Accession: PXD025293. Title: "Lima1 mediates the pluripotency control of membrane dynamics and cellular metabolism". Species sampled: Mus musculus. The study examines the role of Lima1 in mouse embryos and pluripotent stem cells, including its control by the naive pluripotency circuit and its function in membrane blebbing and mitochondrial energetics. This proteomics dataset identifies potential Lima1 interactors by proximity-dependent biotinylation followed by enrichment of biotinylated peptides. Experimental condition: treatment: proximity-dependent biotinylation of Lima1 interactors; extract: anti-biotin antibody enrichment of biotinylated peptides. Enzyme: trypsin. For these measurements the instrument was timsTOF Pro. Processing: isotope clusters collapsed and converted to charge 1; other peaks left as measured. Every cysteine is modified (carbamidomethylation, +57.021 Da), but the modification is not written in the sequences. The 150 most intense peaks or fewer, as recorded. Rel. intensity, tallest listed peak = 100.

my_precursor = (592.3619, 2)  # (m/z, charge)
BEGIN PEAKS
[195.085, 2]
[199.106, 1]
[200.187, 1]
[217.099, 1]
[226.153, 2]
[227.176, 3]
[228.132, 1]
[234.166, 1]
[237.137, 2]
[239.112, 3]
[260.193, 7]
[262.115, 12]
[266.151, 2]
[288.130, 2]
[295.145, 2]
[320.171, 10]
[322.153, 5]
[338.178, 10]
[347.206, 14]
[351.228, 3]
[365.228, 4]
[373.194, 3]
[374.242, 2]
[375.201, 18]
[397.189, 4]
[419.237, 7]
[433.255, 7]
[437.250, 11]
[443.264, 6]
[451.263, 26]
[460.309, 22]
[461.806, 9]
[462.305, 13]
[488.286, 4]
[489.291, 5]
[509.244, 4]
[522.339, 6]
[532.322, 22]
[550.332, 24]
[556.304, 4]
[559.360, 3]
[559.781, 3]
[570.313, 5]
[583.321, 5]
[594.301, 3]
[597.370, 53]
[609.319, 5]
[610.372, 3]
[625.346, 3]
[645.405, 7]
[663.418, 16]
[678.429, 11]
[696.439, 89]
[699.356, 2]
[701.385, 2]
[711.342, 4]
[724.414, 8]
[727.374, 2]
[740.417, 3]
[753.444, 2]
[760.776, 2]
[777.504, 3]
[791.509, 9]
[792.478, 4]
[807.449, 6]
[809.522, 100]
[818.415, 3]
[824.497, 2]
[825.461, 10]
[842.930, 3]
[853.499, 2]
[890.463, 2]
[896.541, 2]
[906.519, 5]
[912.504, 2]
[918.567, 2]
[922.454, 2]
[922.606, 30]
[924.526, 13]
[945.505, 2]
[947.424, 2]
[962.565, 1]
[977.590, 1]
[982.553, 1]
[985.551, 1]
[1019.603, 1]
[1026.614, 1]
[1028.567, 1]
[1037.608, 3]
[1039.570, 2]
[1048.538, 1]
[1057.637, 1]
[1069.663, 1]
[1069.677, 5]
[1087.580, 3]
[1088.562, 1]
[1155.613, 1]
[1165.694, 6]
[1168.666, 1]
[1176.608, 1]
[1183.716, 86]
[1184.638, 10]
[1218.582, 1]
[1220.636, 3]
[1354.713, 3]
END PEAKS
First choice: GGFLLVHTVLK
Assignment confidence: 0.99
Modifications: none
Matched intensity: 68%
Taxon: Mus musculus
Measured neutral mass: 1182.709 Da
Peptide ends: one end was not made by the enzyme
Residues the ladder does not order: none
Fragment annotation: 227.176: int(LL), 239.112: int(HT), 260.193: y2, 262.115: b3, 320.171: int(VHT-18), 338.178: int(VHT), 347.206: a4, 374.242: int(FLL), 375.201: b4, 437.250: int(VHTV), 451.263: int(LVHT), 460.309: y4, 461.806: y8(2+), 488.286: b5, 597.370: y5, 678.429: y6-18, 696.439: y6, 724.414: b7, 791.509: y7-18, 807.449: b8-18, 809.522: y7, 825.461: b8, 906.519: b9-18, 922.606: y8, 924.526: b9, 1019.603: b10-18, 1037.608: b10, 1069.677: y9, 1183.716: precursor